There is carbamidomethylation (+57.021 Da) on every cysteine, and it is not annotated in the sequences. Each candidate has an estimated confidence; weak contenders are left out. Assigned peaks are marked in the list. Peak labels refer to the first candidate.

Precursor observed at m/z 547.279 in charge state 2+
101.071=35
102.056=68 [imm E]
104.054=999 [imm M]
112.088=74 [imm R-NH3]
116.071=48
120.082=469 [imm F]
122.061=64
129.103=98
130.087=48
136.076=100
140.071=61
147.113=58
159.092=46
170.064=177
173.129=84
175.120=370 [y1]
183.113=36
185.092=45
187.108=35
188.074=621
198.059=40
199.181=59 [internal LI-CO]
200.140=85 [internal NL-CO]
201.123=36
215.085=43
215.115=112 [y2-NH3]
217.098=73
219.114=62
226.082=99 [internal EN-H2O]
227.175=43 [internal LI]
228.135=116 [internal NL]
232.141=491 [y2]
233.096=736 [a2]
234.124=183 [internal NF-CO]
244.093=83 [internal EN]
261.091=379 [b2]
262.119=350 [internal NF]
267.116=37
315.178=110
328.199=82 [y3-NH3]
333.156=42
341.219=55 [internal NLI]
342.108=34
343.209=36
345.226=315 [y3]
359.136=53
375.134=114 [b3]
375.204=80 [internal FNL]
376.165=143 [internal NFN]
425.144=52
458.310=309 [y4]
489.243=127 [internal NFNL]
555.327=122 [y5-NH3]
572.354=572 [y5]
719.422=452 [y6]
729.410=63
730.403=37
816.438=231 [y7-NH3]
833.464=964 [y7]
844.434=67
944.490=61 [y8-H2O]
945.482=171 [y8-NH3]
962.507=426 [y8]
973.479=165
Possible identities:
* MENFNLIGR	high
PTMs: none; Chemical formula: C47H76N14O14S; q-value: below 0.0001; From protein: Alkyl hydroperoxide reductase C (ahpC, A0A0B7GXQ1); Position in protein: 1-9; Order not fixed by the main ion series: none

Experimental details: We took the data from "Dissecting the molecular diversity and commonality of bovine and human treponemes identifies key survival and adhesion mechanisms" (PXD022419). For digestion, trypsin was used. The measurements were made on Q Exactive.